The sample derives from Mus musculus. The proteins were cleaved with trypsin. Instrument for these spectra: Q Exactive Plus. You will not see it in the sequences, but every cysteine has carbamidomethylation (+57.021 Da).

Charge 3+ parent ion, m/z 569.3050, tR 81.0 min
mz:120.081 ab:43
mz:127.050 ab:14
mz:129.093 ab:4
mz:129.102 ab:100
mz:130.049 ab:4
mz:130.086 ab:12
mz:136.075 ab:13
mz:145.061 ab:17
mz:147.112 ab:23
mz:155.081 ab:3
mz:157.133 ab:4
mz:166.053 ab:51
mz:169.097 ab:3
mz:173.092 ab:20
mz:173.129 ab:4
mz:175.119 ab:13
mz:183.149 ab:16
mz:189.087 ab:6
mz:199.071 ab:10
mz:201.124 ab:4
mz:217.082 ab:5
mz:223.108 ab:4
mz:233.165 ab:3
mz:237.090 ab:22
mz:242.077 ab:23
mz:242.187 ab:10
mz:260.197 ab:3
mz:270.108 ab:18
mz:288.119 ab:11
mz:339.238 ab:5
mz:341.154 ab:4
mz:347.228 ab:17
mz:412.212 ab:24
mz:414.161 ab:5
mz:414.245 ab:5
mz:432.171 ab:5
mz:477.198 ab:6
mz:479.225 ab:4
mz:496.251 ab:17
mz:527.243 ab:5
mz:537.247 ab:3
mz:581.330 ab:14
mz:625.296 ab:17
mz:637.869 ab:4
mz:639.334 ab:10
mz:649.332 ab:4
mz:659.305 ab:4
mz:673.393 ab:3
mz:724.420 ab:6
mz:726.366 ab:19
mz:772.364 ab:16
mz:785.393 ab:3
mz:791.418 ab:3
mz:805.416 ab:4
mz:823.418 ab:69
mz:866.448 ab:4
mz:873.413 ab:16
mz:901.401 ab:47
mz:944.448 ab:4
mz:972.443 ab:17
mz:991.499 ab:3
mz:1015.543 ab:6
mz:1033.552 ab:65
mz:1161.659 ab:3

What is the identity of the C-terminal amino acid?
It is lysine (K).

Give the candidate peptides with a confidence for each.
GSDTAIKPLPSYESLK
Match confidence: firm, 99%
Close rivals: none

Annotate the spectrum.
129.102: y1-H2O | 823.418: y7 | 1033.552: y9 | 412.212: y7²⁺ | 147.112: y1 | 242.077: b3-H2O | 173.092: int TA | 726.366: y6 | 270.108: int DTA-H2O | 145.061: b2 | 347.228: y3 | 127.050: b2-H2O | 581.330: y10²⁺ | 136.075: Imm-Y | 130.086: y1-NH3 | 288.119: int DTA | 199.071: int DT-H2O | 639.334: y5 | 242.187: y2-H2O | 189.087: int DT-CO | 477.198: int PSYE | 1015.543: y9-H2O | 432.171: b5 | 414.161: b5-H2O | 339.238: int IKP | 527.243: b6-H2O | 217.082: int DT | 805.416: y7-H2O | 173.129: int SL-CO | 637.869: y11²⁺ | 201.124: int SL | 673.393: y12²⁺ | 155.081: int TA-H2O | 260.197: y2 | 1161.659: y10

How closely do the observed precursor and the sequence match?
Error in ppm: -0.1 (calculated m/z 569.3051).

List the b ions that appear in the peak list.
b2 and b5.

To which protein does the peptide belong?
Putative RNA polymerase II subunit B1 CTD phosphatase Rpap2 (Rpap2, Q8VC34), residues 439 to 454.